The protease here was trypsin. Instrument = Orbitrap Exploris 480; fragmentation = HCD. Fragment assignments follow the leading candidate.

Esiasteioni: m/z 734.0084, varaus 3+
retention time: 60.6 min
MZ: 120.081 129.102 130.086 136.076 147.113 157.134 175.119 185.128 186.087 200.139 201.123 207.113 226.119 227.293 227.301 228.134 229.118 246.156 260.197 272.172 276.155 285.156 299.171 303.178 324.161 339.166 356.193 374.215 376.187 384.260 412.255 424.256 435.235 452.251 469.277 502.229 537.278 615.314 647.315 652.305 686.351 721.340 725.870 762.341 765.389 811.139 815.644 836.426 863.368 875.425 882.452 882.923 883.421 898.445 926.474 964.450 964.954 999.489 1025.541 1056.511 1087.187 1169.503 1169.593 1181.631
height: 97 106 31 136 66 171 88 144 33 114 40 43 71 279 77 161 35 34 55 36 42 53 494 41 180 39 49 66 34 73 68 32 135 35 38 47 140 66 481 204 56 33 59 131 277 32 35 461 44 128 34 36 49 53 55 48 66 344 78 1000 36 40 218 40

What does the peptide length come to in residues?
Residues: 18.

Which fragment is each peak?
120.081 [immonium F]; 136.076 [immonium Y]; 175.119 [y1]; 272.172 [y2]; 324.161 [y5 2+]; 435.235 [y3]; 647.315 [y5]; 762.341 [y6]; 875.425 [y7]; 882.923 [y14 2+]; 883.421 [y14 2+ isotope]; 964.450 [y15 2+]; 964.954 [y15 2+ isotope]; 1169.503 [b9]

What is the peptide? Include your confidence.
GSQYWRFEDGVLDPDYPR (prob. 0.99)
Probable second peptide in the scan: ALNLGYALDYAQR [z=2] - 185.128 [b2]; 299.171 [b3]; 303.178 [y2]; 374.215 [y3]; 412.255 [b4]; 469.277 [b5]; 537.278 [y4]; 652.305 [y5]; 765.389 [y6]; 836.426 [y7]; 999.489 [y8]; 1056.511 [y9]; 1169.593 [y10]